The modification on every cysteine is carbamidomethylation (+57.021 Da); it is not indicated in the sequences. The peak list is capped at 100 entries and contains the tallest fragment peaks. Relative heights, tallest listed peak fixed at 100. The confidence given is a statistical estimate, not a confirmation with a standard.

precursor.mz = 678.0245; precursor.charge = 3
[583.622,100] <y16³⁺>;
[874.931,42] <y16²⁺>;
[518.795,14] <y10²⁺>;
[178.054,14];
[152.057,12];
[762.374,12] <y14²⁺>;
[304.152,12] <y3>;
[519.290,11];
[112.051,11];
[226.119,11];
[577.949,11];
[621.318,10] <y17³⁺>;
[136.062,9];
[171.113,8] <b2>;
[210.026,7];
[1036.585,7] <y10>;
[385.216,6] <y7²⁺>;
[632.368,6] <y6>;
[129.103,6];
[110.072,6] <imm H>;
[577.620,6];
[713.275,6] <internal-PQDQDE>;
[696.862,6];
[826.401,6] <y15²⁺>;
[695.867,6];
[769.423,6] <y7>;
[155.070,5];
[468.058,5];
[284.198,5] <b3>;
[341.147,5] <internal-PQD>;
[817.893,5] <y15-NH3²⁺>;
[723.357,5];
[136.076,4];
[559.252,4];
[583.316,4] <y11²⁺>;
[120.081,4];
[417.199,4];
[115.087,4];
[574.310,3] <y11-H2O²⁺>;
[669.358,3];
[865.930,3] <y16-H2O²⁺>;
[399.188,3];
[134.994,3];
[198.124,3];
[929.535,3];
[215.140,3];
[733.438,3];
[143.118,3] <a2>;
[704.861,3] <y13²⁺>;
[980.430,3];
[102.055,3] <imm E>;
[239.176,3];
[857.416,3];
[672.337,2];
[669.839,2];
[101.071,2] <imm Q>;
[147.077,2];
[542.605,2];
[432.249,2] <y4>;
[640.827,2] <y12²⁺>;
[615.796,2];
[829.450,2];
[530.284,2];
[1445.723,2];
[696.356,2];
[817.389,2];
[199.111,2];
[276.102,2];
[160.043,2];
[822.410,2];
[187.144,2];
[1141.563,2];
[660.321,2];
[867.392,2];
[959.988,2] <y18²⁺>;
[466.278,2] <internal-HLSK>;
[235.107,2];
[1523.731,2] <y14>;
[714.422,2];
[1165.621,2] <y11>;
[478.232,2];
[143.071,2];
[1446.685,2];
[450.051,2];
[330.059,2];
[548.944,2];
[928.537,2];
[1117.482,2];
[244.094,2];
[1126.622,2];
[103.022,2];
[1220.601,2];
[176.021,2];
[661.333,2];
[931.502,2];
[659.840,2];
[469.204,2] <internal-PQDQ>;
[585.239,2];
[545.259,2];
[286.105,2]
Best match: LGLPQDQDEPGLHLSKPTS - secure
Formula: C88H142N24O31
Theoretical neutral mass: 2031.0273 Da
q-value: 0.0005
Source protein: Specifically androgen-regulated gene protein (SARG, Q9BW04)
Residues: 354-372
Taxon: Homo sapiens

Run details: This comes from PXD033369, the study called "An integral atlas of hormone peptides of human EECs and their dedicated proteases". The sample was obtained from Homo sapiens. Conditions of this sample: genotype: PCSK2 knockout. Digestion was done with trypsin. What were the spectra measured on? Orbitrap Exploris 480.